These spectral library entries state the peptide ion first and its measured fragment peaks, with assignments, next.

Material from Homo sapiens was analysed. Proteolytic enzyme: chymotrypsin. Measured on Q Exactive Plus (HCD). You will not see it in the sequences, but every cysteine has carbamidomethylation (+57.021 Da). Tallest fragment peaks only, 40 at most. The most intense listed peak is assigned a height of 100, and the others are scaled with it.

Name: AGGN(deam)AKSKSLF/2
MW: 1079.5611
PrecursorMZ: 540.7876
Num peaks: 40
101.071 15 a2
102.055 9
110.072 51
120.081 27 Imm-F
129.066 23 b2
129.102 100
132.102 24
136.076 14
156.077 28
166.086 28 y1
167.019 28
173.128 18
182.081 12
185.165 17
186.087 11 b3
186.123 9
201.123 13
210.025 21
230.077 9 int. GGN(deam)
293.111 9
301.114 15 b4
422.729 10
435.762 13
444.250 28
458.246 19 b10++
467.256 10
476.759 10 y9++
484.730 9
505.269 23 y10++
531.790 11
532.273 12 prec-NH3++
581.330 14 y5
615.382 10
668.313 11
709.428 10 y6
715.369 10 b8
780.462 9 y7
802.400 10 b9
844.451 12
867.436 16
Confidence: 0.99

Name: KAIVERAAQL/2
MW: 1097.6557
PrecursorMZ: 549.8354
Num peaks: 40
110.071 18
120.081 6
129.102 75
136.076 11
141.102 8
169.097 24
173.128 7
182.081 6
183.112 6 b2-NH3
186.123 11
188.070 14
200.139 8 b2
205.097 8
210.025 18
221.103 10
240.134 84
249.098 21
283.176 31
311.171 100
336.130 17
337.186 25
354.213 8
382.208 27
408.224 28
451.265 15
453.244 8
479.261 55
484.289 7 b9++
522.303 34
532.293 9
533.273 6
540.762 12
541.245 6
541.321 8 prec-NH3++
687.378 10 y6
763.409 21
786.446 25 y7
850.439 13
899.529 34 y8
970.567 35 y9
Confidence: 0.85
Also possible: KALVEAAARIG (confidence 0.15)